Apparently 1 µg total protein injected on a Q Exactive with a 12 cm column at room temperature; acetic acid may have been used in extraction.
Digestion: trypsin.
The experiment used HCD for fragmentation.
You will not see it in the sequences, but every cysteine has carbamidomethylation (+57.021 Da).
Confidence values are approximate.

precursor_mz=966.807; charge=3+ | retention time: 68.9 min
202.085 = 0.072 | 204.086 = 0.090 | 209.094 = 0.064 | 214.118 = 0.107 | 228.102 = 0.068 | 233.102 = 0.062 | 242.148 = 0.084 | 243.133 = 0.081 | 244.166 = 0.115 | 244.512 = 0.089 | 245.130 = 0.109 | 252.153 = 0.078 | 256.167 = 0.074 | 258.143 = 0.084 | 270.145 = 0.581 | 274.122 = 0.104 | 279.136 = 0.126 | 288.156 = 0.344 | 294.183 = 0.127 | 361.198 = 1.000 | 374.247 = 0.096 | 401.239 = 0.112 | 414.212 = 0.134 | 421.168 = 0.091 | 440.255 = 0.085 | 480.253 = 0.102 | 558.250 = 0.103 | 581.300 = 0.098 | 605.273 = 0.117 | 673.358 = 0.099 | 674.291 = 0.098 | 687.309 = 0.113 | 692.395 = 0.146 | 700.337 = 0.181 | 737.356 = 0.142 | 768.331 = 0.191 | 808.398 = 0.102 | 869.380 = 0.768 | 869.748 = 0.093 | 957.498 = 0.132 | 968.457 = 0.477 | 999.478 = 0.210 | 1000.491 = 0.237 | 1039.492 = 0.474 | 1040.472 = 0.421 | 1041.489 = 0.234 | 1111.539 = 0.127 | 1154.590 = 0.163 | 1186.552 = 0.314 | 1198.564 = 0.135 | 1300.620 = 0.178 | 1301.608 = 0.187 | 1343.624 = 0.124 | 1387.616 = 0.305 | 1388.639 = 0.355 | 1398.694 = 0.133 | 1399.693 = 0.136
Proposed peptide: TSVISGLSVHSSQDISNFAVTYEDWR (confidence 0.90)
Mods: none
Elemental formula: C127H192N34O44
Explained intensity: 49%
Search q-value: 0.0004
Precursor neutral mass: 2897.399 Da
Order not fixed by the main ion series: T1-V3, S5-D14, E23-D24, W25-R26
Ion assignments: 361.198 y2 | 869.380 y6 | 270.145 b3-H2O | 968.457 y7 | 1039.492 y8 | 288.156 b3 | 1186.552 y9 | 1387.616 y11 | 768.331 y5 | 1300.620 y10 | 1399.693 b14 M+1 | 1398.694 b14 | 605.273 y4 | 401.239 b4 | 258.143 ISG internal